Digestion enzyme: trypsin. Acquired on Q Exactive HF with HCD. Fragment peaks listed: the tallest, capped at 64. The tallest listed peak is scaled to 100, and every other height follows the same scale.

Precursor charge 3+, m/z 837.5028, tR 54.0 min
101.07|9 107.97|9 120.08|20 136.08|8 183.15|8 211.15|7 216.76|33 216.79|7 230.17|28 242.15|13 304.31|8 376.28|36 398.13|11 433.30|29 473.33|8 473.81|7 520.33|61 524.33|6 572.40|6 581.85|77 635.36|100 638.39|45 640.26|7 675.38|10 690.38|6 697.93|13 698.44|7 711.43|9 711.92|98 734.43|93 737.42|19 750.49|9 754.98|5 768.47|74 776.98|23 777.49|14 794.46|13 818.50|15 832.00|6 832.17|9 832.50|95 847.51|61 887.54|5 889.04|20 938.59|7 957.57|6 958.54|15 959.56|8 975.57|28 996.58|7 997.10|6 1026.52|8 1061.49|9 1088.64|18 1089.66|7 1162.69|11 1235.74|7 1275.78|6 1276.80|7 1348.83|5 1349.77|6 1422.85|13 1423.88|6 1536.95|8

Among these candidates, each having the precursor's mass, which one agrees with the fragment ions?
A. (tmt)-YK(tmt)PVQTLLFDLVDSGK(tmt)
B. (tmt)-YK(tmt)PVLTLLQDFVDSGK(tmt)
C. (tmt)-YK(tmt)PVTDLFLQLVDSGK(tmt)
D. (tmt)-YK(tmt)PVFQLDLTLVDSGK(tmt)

Option C. The matched b and y ions number 11 for A, 9 for B, 19 for C and 11 for D.

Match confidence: 99%
Assignments: imm Q (101.07) | imm F (120.08) | imm Y (136.08) | tag ion (230.17) | int LQ (242.15) | y(1) (376.28) | y(2) (433.30) | b(4)^2 (473.81) | y(3) (520.33) | b(5)^2 (524.33) | b(6)^2 (581.85) | y(4) (635.36) | b(7)^2 (638.39) | b(8)^2 (711.92) | y(5) (734.43) | b(2) (750.49) | b(9)^2 (768.47) | b(10)^2 (832.50) | y(6) (847.51) | b(11)^2 (889.04) | y(7)-18 (957.57) | y(7)-17 (958.54) | y(7) (975.57) | b(6) (1162.69) | b(7) (1275.78) | b(8) (1422.85)